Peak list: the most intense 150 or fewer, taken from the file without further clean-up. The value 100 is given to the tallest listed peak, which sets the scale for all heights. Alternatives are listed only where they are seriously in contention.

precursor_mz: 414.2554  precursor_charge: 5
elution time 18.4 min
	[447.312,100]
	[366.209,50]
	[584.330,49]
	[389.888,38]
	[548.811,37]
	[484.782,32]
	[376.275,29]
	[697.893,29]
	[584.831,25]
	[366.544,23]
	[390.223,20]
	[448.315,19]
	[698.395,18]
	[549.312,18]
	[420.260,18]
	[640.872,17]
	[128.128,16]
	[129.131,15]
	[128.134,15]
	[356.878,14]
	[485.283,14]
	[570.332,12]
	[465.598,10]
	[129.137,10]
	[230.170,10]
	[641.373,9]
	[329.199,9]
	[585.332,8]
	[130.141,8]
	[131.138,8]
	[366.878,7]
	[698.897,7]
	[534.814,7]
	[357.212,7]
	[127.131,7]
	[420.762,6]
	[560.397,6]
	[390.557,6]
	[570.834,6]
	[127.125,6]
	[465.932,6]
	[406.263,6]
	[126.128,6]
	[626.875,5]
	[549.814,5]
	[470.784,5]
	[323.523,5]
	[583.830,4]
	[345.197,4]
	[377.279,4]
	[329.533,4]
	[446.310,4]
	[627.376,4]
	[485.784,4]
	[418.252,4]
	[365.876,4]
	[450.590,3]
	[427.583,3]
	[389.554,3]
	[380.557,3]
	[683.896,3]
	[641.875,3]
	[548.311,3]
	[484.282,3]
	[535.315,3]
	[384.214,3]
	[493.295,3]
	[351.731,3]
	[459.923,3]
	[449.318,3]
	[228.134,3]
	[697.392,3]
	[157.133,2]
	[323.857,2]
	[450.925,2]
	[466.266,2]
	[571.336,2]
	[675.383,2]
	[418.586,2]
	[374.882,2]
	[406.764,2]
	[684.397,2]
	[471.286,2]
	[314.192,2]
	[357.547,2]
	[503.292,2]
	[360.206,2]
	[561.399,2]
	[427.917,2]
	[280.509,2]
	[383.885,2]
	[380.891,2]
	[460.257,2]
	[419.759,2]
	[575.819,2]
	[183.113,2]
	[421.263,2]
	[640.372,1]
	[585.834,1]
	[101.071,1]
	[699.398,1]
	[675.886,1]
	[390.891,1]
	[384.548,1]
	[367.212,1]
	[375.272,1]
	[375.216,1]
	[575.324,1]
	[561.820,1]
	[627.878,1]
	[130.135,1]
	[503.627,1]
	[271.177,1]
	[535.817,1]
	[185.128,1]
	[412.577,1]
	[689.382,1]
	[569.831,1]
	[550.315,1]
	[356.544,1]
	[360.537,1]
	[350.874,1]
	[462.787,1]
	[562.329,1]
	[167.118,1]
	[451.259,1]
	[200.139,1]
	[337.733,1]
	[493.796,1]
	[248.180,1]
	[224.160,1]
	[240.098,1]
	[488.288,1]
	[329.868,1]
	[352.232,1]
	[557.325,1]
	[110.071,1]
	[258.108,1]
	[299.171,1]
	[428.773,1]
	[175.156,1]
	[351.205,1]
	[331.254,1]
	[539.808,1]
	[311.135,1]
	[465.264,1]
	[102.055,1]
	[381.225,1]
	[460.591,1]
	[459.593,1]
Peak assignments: {"101.071": "immonium Q", "102.055": "immonium E", "110.071": "immonium H", "126.128": "reporter", "127.125": "reporter", "127.131": "reporter", "128.128": "reporter", "128.134": "reporter", "129.131": "reporter", "129.137": "reporter", "130.135": "reporter", "130.141": "reporter", "131.138": "reporter", "157.133": "int(AL-28)", "185.128": "int(AL)", "200.139": "int(LN-28)", "224.160": "y2(2+)", "228.134": "int(LN)", "230.170": "cleaved tag", "240.098": "int(EQ-18)", "258.108": "int(EQ)", "280.509": "b3(3+)", "299.171": "int(ALN)", "323.523": "b4(3+)", "323.857": "b4(3+) 13C", "345.197": "b1", "351.731": "b2(2+)", "352.232": "b2(2+) 13C", "366.209": "b5(3+)", "366.544": "b5(3+) 13C", "366.878": "b5(3+) 13C2", "367.212": "b5(3+) 13C3", "376.275": "y1", "377.279": "y1 13C", "389.888": "b6(3+)", "390.223": "b6(3+) 13C", "390.557": "b6(3+) 13C2", "390.891": "b6(3+) 13C3", "420.260": "b3(2+)", "420.762": "b3(2+) 13C", "421.263": "b3(2+) 13C2", "427.583": "b7(3+)", "427.917": "b7(3+) 13C", "447.312": "y2", "448.315": "y2 13C", "449.318": "y2 13C2", "465.598": "b8(3+)", "465.932": "b8(3+) 13C", "466.266": "b8(3+) 13C2", "484.782": "b4(2+)", "485.283": "b4(2+) 13C", "485.784": "b4(2+) 13C2", "503.292": "b9(3+)", "503.627": "b9(3+) 13C", "539.808": "b5-18(2+)", "548.811": "b5(2+)", "549.312": "b5(2+) 13C", "549.814": "b5(2+) 13C2", "550.315": "b5(2+) 13C3", "560.397": "y3", "561.399": "y3 13C", "575.324": "b6-18(2+)", "575.819": "b6-17(2+)", "584.330": "b6(2+)", "584.831": "b6(2+) 13C", "585.332": "b6(2+) 13C2", "585.834": "b6(2+) 13C3", "640.872": "b7(2+)", "641.373": "b7(2+) 13C", "641.875": "b7(2+) 13C2", "689.382": "b8-17(2+)", "697.893": "b8(2+)", "698.395": "b8(2+) 13C", "698.897": "b8(2+) 13C2", "699.398": "b8(2+) 13C3"}
Top hit: [TMT6plex]-DK[TMT6plex]HEQALNILAK[TMT6plex]
Confidence: confident, 99%
Could also be: none in contention
Formula: C84[13C]12H162N21[15N]3O25
Calculated monoisotopic mass: 2066.2457 Da
Protein: Major facilitator superfamily (MFS) profile domain-containing protein (CTHT_0057310, G0SCI1)
Location: 227-238
Precursor neutral mass: 2066.241 Da

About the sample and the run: The origin of the sample is Thermochaetoides thermophila. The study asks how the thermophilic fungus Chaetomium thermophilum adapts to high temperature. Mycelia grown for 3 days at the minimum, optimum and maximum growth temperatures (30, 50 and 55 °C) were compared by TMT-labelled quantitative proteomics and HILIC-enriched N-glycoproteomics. Conditions of this sample: strain: CGMCC 3.17990; material: mycelium; medium: CCM medium; time: 3 days growth; temperature: 30, 50 and 55 °C mixed in one TMT set; fraction: 12. The protein sample was treated with trypsin for digestion. Spectra were recorded on Q Exactive Plus using HCD fragmentation.